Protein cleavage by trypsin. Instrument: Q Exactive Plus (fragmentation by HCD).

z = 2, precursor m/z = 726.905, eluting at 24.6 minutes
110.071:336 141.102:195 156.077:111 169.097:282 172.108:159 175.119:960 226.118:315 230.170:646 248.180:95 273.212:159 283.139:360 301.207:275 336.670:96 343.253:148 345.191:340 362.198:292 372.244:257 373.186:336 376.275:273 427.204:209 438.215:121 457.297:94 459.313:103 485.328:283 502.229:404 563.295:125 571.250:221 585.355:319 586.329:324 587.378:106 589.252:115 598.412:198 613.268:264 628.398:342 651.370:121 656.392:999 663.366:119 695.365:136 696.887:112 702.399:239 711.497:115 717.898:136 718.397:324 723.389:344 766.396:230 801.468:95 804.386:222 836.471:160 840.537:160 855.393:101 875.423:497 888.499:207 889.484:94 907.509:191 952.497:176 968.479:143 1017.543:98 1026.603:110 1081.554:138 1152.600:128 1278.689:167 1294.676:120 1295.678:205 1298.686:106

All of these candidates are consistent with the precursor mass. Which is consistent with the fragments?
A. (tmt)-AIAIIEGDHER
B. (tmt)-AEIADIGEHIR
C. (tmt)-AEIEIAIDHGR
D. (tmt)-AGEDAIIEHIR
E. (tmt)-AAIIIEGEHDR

E, which is (tmt)-AAIIIEGEHDR. Series b and y, matched ions: 11 for A, 4 for B, 4 for C, 4 for D and 15 for E.

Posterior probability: 99%
Identified fragments:
ion	m/z
y_1 +R	175.119
y_3 +HD	427.204
y_5 +GE	613.268
y_7 +IE	855.393
y_8 +I	968.479
y_9 +I	1081.554
y_10 +A	1152.600
b_1 +(tmt)-A	301.207
b_2 +A	372.244
b_3 +I	485.328
b_4 +I	598.412
b_5 +I	711.497
b_6 +E	840.537
b_8 +GE	1026.603
b_10 +HD	1278.689
a_1	273.212
p-H2O^2+	717.898
imm. H	110.071
whole tag	230.170